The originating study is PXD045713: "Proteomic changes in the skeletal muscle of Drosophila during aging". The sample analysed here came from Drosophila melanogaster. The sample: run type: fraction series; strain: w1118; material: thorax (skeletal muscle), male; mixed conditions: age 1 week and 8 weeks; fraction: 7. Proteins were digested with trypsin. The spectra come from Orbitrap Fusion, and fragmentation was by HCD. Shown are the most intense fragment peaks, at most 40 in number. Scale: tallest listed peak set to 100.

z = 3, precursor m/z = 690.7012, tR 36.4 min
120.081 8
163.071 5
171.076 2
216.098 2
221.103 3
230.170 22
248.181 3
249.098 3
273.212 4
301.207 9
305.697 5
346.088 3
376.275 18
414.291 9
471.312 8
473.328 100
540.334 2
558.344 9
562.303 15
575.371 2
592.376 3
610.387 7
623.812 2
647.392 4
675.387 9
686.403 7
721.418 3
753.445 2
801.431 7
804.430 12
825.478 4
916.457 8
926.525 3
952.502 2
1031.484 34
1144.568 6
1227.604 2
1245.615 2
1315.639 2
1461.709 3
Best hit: (+229.16)-ALGSQDDDLTSQHPK(+229.16) (99%)
Calculated monoisotopic mass: 2069.0795 Da
Intensity explained: 78%
Backbone bonds with an ion: 13 of 14
Neutral mass: 2069.082 Da
Residues whose order the peaks leave open: S11-Q12
Identified fragments: 216.098 [internal SQ] | 230.170 [cleaved tag] | 273.212 [a1] | 301.207 [b1] | 305.697 [y3 2+] | 346.088 [internal DDD] | 376.275 [y1] | 414.291 [b2] | 471.312 [b3] | 473.328 [y2] | 540.334 [b4-H2O] | 558.344 [b4] | 592.376 [y3-H2O] | 610.387 [y3] | 686.403 [b5] | 721.418 [y4-NH3] | 801.431 [b6] | 825.478 [y5] | 916.457 [b7] | 926.525 [y6] | 1031.484 [b8] | 1144.568 [b9] | 1227.604 [b10-H2O] | 1245.615 [b10]